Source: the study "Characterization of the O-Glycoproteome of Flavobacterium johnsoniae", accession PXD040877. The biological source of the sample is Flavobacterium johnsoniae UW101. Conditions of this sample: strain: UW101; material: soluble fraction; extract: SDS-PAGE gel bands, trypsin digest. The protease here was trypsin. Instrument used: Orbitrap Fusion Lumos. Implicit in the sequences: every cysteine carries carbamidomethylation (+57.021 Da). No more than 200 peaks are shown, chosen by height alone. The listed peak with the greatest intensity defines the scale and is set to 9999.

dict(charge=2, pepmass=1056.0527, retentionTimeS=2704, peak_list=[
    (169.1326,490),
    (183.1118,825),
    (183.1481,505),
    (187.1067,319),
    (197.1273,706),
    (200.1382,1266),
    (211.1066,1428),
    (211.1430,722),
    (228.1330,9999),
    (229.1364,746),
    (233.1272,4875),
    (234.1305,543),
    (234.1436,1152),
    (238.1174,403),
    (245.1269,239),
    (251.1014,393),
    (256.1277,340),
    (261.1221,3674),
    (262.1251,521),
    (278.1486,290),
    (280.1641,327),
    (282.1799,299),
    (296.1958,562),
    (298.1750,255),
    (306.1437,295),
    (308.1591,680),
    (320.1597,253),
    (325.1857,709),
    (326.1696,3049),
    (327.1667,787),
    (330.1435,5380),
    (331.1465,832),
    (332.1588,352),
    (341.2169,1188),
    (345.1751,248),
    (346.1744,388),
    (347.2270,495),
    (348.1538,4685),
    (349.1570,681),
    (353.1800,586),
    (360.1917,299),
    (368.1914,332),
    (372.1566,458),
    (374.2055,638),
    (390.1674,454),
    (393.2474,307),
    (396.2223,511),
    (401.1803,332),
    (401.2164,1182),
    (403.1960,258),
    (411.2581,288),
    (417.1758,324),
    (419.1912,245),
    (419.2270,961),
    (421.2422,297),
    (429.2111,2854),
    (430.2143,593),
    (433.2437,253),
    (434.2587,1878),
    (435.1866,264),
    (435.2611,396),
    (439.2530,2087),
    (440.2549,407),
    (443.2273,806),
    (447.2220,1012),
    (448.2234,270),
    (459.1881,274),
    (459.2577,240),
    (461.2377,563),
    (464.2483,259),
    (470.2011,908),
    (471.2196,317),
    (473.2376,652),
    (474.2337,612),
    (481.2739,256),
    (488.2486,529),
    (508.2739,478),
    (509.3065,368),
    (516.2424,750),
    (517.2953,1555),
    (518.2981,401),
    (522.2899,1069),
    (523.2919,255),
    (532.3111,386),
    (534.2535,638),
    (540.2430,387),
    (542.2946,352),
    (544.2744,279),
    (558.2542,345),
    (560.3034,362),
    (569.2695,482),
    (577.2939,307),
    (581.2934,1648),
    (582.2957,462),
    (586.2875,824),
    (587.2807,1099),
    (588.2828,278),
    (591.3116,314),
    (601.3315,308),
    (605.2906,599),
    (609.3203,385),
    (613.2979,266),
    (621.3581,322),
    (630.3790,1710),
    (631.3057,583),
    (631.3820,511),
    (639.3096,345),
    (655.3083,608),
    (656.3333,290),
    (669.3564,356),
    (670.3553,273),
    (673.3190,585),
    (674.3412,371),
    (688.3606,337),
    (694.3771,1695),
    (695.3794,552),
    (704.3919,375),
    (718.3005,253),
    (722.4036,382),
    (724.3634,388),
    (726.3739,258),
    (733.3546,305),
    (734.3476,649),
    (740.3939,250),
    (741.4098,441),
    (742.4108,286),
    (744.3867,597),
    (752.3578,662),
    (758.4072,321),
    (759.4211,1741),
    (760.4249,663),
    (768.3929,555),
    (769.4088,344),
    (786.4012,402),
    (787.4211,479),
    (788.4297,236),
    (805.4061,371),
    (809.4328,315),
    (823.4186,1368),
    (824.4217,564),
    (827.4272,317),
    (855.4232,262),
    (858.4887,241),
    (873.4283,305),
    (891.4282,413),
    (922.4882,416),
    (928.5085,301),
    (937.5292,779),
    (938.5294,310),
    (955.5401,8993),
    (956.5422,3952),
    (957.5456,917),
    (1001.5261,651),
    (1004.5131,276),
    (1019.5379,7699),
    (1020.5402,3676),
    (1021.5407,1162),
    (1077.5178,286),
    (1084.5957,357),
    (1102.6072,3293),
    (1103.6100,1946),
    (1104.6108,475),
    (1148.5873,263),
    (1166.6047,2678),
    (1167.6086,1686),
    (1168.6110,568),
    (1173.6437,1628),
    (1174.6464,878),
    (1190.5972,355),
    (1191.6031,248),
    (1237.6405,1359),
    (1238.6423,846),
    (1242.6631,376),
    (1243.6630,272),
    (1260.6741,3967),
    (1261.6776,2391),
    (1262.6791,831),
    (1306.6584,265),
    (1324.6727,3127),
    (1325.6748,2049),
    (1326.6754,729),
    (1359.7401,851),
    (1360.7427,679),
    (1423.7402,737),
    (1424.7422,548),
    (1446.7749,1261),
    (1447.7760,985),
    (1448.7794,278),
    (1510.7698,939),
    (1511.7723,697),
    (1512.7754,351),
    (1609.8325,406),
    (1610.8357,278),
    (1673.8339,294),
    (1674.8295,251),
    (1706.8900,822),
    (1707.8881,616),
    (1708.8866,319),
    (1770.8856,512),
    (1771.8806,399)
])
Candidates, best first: {"INLPYSVSAFPVELM(ox)SLSK": 0.99}
Mods: oxidation on M15
Chemical formula: C97H155N21O29S
Theoretical neutral mass: 2110.1020 Da
Intensity explained: 70%
Cleavages seen: 16 of 18
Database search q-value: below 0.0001
From protein: Helicase HerA-like C-terminal domain-containing protein (Fjoh_0494, A5FMP5)
Position in protein: 107-125
Taxon: Flavobacterium johnsoniae
Measured neutral mass: 2110.091 Da
Residues whose order the peaks leave open: I1-N2, S18-K19
Explained peaks:
- b2, 228.13
- y9-64, 955.54
- y9, 1019.54
- internal PYS-18, 330.14
- internal PYS, 348.15
- y12-64, 1260.67
- y9-64 iso1, 956.54
- y9 iso1, 1020.54
- y10-64, 1102.61
- y12, 1324.67
- internal PVE, 326.17
- y10, 1166.60
- y12-64 iso1, 1261.68
- internal PVEL, 439.25
- y12 iso1, 1325.67
- y10-64 iso1, 1103.61
- y4, 434.26
- y7-64, 759.42
- y6-64, 630.38
- y6, 694.38
- y10 iso1, 1167.61
- y5, 581.29
- y11-64, 1173.64
- y5-64, 517.30
- b2-17, 211.11
- y7, 823.42
- y11, 1237.64
- a2, 200.14
- y14-64, 1446.77
- b3, 341.22
- y9 iso2, 1021.54
- y2, 234.14
- internal PYSV, 447.22
- y14-64 iso1, 1447.78
- y14, 1510.77
- y9-64 iso2, 957.55
- y11-64 iso1, 1174.65
- y13-64, 1359.74
- y11 iso1, 1238.64
- internal PYS-18 iso1, 331.15
- y12-64 iso2, 1262.68
- internal PVELM(ox), 586.29
- y16-64, 1706.89
- b2 iso1, 229.14
- y13, 1423.74
- y12 iso2, 1326.68
- internal NLP, 325.19
- y14 iso1, 1511.77
- internal PYS iso1, 349.16
- internal PVE-18, 308.16
- y13-64 iso1, 1360.74
- y7-64 iso1, 760.42
- internal FPVE, 473.24
- y9-18, 1001.53
- internal LPY, 374.21
- internal PYSVS, 534.25
- y16-64 iso1, 1707.89
- internal PYSVSA, 605.29
- internal PVELM(ox)S, 673.32
- y10 iso2, 1168.61
- y7 iso1, 824.42
- internal LPYS, 461.24
- y6 iso1, 695.38
- y13 iso1, 1424.74
- internal NLPY, 488.25
- y16, 1770.89
- y6-64 iso1, 631.38
- y3, 347.23
- y10-64 iso2, 1104.61
- y5 iso1, 582.30
- internal ELM(ox)-18, 372.16
- internal ELM(ox), 390.17
- y8, 922.49
- internal PVEL iso1, 440.25
- y15-64, 1609.83
- y5-64 iso1, 518.30
- y16 iso1, 1771.88
- y4 iso1, 435.26
- y7-18, 805.41
- y14 iso2, 1512.78
- b6, 688.36
- y16-64 iso2, 1708.89
- b5, 601.33
- b4-17, 421.24
- internal SAF, 306.14
- y15, 1673.83
- y14-64 iso2, 1448.78
- y15-64 iso1, 1610.84
- internal PYSV iso1, 448.22
- y12-18, 1306.66
- internal M(ox)SLS, 435.19
- y10-18, 1148.59
- internal SAFP, 403.20
- y15 iso1, 1674.83
- internal SVSA, 345.18
- y8-64, 858.49